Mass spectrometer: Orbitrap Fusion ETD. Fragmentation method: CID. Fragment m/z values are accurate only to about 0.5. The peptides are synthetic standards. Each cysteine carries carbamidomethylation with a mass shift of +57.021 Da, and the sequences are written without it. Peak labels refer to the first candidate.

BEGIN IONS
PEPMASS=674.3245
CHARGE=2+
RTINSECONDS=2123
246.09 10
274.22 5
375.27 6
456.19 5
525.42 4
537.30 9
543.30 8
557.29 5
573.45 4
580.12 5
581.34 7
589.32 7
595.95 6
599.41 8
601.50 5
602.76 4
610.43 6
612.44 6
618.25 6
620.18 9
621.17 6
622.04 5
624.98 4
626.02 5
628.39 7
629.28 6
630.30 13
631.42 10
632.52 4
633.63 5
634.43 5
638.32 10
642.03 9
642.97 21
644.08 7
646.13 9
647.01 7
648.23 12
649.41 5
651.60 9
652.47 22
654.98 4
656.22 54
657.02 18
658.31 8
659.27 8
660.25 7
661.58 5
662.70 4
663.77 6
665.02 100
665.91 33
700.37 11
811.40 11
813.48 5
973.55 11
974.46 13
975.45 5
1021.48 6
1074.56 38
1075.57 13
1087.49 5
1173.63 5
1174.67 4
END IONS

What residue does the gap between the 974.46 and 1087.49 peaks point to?
It works out to 113.03, which fits leucine or isoleucine (L/I) (residue mass 113.08).

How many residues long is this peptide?
The peptide has 10 residues.

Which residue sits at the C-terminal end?
Lysine [K].

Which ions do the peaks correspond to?
537.30 = y4 | 700.37 = y5 +Y | 813.48 = y6 +I | 973.55 = y7 +C | 1074.56 = y8 +T | 274.22 = b2 +CI | 375.27 = b3 +T | 648.23 = b5 +CI | 811.40 = b6 +Y | 974.46 = b7 +Y | 1087.49 = b8 +L | 630.30 = b5-H2O | 246.09 = a2 | 665.02 = parent-H2O(2+) | 649.41 = b5 isotope | 975.45 = b7 isotope | 1075.57 = y8 isotope

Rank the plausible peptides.
CITCIYYLNK, very strong, 99%

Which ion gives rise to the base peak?
m/z: 665.02 | Ion: parent-H2O(2+) | Description: the whole peptide after loss of water